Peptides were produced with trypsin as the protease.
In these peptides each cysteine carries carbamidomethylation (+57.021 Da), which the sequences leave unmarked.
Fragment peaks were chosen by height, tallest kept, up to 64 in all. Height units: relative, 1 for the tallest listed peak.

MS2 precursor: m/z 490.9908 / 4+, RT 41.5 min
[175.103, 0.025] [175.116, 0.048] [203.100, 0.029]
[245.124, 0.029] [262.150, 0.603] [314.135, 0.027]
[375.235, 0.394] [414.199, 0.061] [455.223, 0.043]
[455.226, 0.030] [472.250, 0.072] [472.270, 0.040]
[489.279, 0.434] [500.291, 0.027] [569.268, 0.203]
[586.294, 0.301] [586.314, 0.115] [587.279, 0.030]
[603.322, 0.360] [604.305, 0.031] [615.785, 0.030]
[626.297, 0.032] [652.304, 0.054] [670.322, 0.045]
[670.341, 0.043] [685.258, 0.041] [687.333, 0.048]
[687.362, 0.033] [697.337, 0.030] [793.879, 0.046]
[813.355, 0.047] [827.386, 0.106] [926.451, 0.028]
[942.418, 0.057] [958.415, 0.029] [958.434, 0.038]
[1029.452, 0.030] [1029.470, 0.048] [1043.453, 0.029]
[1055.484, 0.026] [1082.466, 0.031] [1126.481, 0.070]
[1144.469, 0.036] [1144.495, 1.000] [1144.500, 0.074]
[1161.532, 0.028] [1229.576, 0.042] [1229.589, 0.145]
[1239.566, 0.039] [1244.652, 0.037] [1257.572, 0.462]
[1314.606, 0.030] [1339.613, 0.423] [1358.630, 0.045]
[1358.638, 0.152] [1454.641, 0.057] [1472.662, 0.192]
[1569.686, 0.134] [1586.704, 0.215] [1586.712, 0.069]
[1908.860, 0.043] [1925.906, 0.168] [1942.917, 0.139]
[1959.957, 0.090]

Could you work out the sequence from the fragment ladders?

With a charge of 4+, the precursor at m/z 490.9908 amounts to 1959.934 Da as a neutral molecule.

The y ions, taken from the C-terminus, build up from water plus a proton (19.018):
y1 175.116: +156.098 = R
y2 262.150: +87.034 = S
y3 375.235: +113.085 = L/I
y4 489.279: +114.044 = N
y5 603.322: +114.043 = N
Interval from the last y ion to the full peptide (MH+): 1357.62 = a gap, not read here

b series (read from the N-terminus; start 1.007, a proton):
b2 203.100: +202.093 = a gap that fits A + M, or T + T (order open)
b ion 827.386: +624.286 = a gap, not read here
b ion 958.434: +131.048 = M
b ion 1029.470: +71.036 = A
b ion 1144.495: +115.025 = D
b ion 1257.572: +113.077 = L/I
b ion 1358.630: +101.058 = T
b ion 1472.662: +114.032 = N
b ion 1586.712: +114.050 = N
Last b ion to MH+ minus water: 356.22 = a gap, not read here

These singly charged ions give only part of the sequence: {202.093}{624.286}MADLTNNLSR. Mass does not tell L from I, so L stands for either.

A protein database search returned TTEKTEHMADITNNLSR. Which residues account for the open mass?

202.093 Da is TT, whose residues add up to 202.095.
624.286 Da is EKTEH, whose residues add up to 624.287.
Calculated mass 1959.932 Da; observed 1959.934 Da.

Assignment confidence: almost certain
What each peak is:
175.12: y1
262.15: y2
375.24: y3
489.28: y4
603.32: y5
203.10: b2
827.39: b7
414.20: b7++
958.43: b8
1029.47: b9
1144.50: b10
1257.57: b11
1358.63: b12
1472.66: b13
1586.71: b14
245.12: y2-NH3
472.25: y4-NH3
586.29: y5-NH3
687.33: y6-NH3
314.14: b3-H2O
1126.48: b10-H2O
1239.57: b11-H2O
1454.64: b13-H2O
1569.69: b14-NH3
1229.59: a11